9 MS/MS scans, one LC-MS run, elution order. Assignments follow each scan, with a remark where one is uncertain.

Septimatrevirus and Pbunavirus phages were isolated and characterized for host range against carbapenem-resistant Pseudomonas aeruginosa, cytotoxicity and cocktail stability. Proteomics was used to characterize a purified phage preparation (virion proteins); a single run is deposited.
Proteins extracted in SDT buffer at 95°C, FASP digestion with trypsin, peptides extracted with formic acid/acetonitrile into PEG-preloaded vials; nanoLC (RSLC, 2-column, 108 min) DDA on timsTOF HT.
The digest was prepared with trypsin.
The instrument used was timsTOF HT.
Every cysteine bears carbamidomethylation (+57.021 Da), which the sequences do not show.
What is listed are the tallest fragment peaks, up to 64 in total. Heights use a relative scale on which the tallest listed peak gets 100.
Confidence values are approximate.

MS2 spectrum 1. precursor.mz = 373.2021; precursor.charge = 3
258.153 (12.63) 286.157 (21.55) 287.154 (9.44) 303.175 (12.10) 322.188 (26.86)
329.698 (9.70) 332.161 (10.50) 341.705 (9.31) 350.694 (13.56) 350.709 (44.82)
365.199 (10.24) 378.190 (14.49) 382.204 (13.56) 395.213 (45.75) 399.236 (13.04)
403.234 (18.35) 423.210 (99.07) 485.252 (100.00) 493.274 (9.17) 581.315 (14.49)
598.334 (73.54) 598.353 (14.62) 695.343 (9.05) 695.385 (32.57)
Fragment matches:
485.252 → y3
423.210 → b3
598.334 → y4
395.213 → a3
695.385 → y5
322.188 → y2
581.315 → y4-NH3
258.153 → a2
Hits:
  REHPIYFR - probable, 85%
Explained intensity: 63%

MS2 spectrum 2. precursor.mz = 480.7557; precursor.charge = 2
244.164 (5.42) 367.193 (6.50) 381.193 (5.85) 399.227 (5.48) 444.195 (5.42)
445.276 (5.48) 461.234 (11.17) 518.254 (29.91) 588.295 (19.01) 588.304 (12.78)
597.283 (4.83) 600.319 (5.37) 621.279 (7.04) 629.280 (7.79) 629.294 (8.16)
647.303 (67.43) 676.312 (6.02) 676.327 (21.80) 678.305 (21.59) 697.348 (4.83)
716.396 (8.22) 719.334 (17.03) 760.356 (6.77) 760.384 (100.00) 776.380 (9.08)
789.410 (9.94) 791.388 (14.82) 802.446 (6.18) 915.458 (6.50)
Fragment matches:
760.384 → y7
647.303 → y6
518.254 → y5
461.234 → y4
629.294 → y6-H2O
Hits:
  SLLEGQDAK - probable, 90%
Explained intensity: 49%

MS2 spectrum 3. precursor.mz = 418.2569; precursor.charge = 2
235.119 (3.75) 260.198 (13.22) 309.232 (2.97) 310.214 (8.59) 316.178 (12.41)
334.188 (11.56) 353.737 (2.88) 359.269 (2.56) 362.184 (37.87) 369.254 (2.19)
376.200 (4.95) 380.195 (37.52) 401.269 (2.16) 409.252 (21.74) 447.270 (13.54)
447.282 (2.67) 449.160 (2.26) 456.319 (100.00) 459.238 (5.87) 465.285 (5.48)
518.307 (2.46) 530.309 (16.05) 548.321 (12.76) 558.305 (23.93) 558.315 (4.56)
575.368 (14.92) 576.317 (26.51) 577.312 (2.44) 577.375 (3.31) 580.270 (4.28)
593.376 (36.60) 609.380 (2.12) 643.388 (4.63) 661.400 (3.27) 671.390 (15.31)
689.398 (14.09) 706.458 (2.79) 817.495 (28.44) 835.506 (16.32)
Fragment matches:
456.319 → y4
362.184 → b3-H2O
380.195 → b3
593.376 → y5
576.317 → b5
558.305 → b5-H2O
409.252 → precursor-H2O²⁺
835.506 → precursor
671.390 → b6-H2O
689.398 → b6
447.270 → internal-LHPV
260.198 → y2
548.321 → a5
334.188 → internal-HPV
310.214 → internal-PVL
459.238 → b4-H2O
235.119 → internal-HP
353.737 → y6²⁺
706.458 → y6
359.269 → y3
Hits:
  ELHPVLK - probable, 95%
Explained intensity: 77%

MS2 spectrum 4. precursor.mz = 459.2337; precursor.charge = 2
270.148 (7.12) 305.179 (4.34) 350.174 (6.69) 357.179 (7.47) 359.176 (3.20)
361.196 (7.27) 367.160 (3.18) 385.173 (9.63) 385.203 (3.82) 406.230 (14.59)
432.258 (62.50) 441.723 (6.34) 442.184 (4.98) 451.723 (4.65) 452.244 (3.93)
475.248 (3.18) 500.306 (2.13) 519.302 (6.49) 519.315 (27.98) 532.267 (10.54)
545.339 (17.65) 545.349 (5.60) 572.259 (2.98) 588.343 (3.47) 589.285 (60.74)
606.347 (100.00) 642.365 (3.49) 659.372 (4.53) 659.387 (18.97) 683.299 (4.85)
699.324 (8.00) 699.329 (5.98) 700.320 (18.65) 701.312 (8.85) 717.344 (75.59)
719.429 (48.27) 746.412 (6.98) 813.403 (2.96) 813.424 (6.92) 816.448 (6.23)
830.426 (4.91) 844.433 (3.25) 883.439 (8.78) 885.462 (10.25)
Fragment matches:
717.344 → y6
589.285 → y5
700.320 → y6-NH3
532.267 → y4
361.196 → y2
830.426 → y7
359.176 → y6²⁺
475.248 → y3
572.259 → y5-NH3
813.403 → y7-NH3
Hits:
  SLQGGNWR - confident, 98%
Explained intensity: 30%
Another precursor seems to contribute: DGSNLGLSR, charge 2, m/z 459.74; its peaks: y4 432.258, y5 545.339, y6 659.387, y7 746.412

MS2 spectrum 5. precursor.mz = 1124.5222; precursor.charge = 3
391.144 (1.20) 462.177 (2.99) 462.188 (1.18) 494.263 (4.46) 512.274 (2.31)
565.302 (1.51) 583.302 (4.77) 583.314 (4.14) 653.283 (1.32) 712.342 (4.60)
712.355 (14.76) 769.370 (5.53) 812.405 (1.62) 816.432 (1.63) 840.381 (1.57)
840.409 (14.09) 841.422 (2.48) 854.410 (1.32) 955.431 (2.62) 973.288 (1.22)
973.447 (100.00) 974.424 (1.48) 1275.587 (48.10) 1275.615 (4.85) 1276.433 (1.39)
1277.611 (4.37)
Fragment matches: no ion series assigned
Hits: not identified

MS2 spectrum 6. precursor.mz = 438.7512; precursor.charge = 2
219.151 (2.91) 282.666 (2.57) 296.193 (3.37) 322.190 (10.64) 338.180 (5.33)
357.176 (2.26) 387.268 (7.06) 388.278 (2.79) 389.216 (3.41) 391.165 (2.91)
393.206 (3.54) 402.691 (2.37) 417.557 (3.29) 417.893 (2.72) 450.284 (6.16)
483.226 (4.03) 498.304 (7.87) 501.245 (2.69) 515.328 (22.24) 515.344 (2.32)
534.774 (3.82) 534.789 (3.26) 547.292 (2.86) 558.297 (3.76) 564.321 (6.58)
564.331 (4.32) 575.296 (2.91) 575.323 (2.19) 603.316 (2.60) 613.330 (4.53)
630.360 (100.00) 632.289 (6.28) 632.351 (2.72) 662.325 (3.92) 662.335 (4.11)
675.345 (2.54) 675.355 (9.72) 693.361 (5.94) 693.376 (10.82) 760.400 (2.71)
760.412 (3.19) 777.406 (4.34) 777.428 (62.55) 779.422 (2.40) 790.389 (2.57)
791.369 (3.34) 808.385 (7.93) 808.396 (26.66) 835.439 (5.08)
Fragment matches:
630.360 → y5
777.428 → y6
515.328 → y4
498.304 → y4-NH3
387.268 → y3
613.330 → y5-NH3
389.216 → y6²⁺
219.151 → a2
391.165 → internal-FDQ
760.400 → y6-NH3
603.316 → b5
357.176 → internal-DQL
575.323 → a5
Hits:
  VFDQLVR - probable, 90%
Explained intensity: 55%

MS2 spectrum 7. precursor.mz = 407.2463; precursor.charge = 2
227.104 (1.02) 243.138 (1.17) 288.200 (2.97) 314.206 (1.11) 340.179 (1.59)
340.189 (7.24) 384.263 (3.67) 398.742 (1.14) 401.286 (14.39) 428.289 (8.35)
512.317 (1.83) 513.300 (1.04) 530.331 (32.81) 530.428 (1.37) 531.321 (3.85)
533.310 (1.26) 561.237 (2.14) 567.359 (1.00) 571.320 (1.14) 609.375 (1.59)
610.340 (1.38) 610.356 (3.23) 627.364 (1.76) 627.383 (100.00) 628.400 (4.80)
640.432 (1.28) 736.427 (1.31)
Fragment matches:
627.383 → y5
530.331 → y4
401.286 → y3
340.189 → internal-PEL
384.263 → y3-NH3
610.356 → y5-NH3
288.200 → y2
512.317 → y4-H2O
609.375 → y5-H2O
513.300 → y4-NH3
227.104 → internal-PE
Hits:
  SVPELLR - probable, 85%
Explained intensity: 83%

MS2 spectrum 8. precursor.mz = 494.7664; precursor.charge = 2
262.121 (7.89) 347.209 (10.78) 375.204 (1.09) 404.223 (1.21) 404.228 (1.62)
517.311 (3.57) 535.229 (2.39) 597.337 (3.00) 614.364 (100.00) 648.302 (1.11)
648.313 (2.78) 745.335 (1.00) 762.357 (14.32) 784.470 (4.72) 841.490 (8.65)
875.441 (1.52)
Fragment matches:
614.364 → y5
841.490 → y7
517.311 → y4
597.337 → y5-NH3
Hits:
  M[+15.9949]NIPQTLR - likely, 70%

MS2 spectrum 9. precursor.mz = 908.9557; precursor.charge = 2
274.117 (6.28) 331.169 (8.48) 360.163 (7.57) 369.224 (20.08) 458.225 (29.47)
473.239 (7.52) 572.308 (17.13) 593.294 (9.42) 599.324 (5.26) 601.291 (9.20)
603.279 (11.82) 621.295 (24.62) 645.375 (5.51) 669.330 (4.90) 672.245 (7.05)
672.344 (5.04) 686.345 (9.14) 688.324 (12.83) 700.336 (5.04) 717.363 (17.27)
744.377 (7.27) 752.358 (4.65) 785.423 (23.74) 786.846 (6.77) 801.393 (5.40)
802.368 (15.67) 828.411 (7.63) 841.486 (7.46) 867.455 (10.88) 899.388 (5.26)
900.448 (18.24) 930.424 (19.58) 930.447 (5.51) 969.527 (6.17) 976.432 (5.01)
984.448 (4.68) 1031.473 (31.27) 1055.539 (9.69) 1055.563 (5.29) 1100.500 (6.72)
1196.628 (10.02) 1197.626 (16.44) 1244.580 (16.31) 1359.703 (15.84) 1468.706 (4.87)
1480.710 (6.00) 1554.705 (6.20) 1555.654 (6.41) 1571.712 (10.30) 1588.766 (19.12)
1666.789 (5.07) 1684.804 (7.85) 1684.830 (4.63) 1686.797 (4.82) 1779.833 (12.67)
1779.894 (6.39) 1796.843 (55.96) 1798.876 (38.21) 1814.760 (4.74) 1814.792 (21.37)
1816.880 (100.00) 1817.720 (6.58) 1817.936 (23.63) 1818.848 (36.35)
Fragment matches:
1031.473 → y10
785.423 → b7
930.424 → y9
572.308 → b5
1244.580 → y12
802.368 → y7
688.324 → y6
601.291 → y5
686.345 → b6
1684.804 → y16-H2O
360.163 → b3
473.239 → b4
669.330 → b6-NH3
Hits:
  IDMLVNVTGANSPEEAR as its M+1 isotope - probable, 90%
Explained intensity: 21%